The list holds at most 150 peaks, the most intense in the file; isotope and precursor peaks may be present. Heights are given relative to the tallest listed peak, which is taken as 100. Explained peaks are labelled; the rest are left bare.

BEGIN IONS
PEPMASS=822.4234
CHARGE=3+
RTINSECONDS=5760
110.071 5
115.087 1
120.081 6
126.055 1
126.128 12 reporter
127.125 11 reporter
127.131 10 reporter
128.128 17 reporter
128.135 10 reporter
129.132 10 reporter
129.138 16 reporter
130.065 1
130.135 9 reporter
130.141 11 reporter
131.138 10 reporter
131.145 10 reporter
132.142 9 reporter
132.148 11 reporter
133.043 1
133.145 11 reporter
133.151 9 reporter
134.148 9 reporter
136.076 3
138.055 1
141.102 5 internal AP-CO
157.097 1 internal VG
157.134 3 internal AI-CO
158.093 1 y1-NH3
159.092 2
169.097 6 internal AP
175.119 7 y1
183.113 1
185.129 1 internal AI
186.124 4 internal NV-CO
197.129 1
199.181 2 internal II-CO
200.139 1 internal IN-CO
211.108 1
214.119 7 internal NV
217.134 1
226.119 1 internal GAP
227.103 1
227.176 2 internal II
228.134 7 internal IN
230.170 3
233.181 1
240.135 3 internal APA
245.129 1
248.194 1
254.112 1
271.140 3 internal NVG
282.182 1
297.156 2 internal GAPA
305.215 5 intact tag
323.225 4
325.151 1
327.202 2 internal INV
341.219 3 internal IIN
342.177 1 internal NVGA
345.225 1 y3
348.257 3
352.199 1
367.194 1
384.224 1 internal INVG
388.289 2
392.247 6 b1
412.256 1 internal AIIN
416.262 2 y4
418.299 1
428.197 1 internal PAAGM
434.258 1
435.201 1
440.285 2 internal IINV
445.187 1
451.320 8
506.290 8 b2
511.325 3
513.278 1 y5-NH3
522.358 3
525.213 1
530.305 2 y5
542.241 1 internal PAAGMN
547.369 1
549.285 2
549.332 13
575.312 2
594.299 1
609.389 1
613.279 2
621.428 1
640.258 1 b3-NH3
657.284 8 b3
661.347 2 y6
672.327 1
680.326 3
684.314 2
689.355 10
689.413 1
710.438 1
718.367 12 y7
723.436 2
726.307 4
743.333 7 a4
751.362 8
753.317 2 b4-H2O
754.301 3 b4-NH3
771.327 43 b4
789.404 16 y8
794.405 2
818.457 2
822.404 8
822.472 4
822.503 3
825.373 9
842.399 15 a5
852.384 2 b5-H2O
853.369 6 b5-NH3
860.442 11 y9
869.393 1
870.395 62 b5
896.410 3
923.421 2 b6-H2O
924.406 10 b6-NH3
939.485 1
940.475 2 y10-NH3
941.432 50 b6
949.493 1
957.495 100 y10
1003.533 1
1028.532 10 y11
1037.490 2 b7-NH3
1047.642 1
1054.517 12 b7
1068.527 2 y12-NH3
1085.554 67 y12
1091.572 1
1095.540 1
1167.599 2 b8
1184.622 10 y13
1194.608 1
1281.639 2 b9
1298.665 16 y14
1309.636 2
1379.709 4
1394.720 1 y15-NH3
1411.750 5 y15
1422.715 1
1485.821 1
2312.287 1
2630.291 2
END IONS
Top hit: (+304.21)-SNC(+47.98)NVAIINVGAPAAGMNAAVR 90%
Chemical formula: C95[13C]7H174N30[15N]2O34S2; Monoisotopic mass: 2464.2487 Da; Bond coverage: 20 of 21; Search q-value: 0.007; From protein: ATP-dependent 6-phosphofructokinase, platelet type (Pfkp, P47860); Position in protein: 409-430; Protein's organism: Rattus norvegicus; Neutral mass: 2464.248 Da; Residues whose order the peaks leave open: A20-V21

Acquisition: The sample derives from Rattus norvegicus. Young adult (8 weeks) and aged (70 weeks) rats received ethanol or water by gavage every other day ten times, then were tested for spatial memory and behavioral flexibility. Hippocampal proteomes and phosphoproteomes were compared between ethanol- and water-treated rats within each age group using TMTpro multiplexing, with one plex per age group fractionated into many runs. Sample conditions: material: hippocampus; time: young adult (8 weeks old at start); tmt mix: ethanol gavage and water gavage rats; fraction: 2. Proteins were proteolysed with trypsin. Analysis was carried out on Q Exactive HF.